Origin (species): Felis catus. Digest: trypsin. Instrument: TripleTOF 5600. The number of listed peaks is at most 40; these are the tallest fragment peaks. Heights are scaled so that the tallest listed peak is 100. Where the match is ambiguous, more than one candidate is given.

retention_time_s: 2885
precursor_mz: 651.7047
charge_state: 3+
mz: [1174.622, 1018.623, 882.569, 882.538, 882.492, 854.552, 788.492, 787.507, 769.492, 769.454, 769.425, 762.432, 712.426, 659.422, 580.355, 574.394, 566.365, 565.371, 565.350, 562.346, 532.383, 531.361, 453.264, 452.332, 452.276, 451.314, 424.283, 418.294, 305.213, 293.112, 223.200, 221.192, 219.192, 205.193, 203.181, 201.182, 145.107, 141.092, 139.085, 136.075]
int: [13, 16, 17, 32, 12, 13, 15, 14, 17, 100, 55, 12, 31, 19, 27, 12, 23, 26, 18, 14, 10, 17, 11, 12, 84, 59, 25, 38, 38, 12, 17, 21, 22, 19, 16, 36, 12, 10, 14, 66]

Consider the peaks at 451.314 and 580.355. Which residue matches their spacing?
That is a gap of 129.041, so it matches glutamate (E) (residue mass 129.043).

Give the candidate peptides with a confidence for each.
[+304.2054]-FLFGIYEQAEK[+304.2054] - 99%

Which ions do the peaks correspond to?
imm Y (136.075) | internal YE (293.112) | a1 (424.283) | y1 (451.314) | b1 (452.276) | y2-H2O (562.346) | b2 (565.371) | y2 (580.355) | b3 (712.426) | y4-NH3 (762.432) | b4 (769.454) | b5 (882.538) | b7 (1174.622)

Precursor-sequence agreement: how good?
Compared with the calculated m/z (651.7029), the error amounts to +2.8 ppm.